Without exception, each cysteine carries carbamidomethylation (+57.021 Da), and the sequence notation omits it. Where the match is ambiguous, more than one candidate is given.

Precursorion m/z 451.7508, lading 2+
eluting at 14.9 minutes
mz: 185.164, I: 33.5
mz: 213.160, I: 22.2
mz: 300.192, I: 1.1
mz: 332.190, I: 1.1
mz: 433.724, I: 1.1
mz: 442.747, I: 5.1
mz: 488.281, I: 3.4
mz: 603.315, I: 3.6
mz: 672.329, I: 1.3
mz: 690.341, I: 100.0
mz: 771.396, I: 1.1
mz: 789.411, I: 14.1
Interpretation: IVSDGVNAK
Probability: 99%
PTMs: none
Elemental formula: C38H67N11O14
Precursor error: +0.2 ppm
Share of listed intensity explained: 99%
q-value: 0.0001
Source protein: 60S ribosomal protein L10 (CEY00_Acc14783, A0A2R6QSR1)
Residues: 186-194
Species: Actinidia chinensis
Annotation:
mz: 185.164, I: 33.5, ann: a2
mz: 213.160, I: 22.2, ann: b2
mz: 300.192, I: 1.1, ann: b3
mz: 332.190, I: 1.1, ann: y3
mz: 433.724, I: 1.1, ann: unassigned
mz: 442.747, I: 5.1, ann: prec-H2O²⁺
mz: 488.281, I: 3.4, ann: y5
mz: 603.315, I: 3.6, ann: y6
mz: 672.329, I: 1.3, ann: y7-H2O
mz: 690.341, I: 100.0, ann: y7
mz: 771.396, I: 1.1, ann: y8-H2O
mz: 789.411, I: 14.1, ann: y8

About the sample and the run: The sample originates from Actinidia chinensis. Extracellular vesicles (pollensomes) were isolated from the medium of kiwi pollen germinated in vitro and profiled by proteomics. The aim was to characterise the vesicle proteome and its markers such as ALIX homolog. Enzymatic digestion was performed using trypsin. The spectra were recorded on TripleTOF 6600.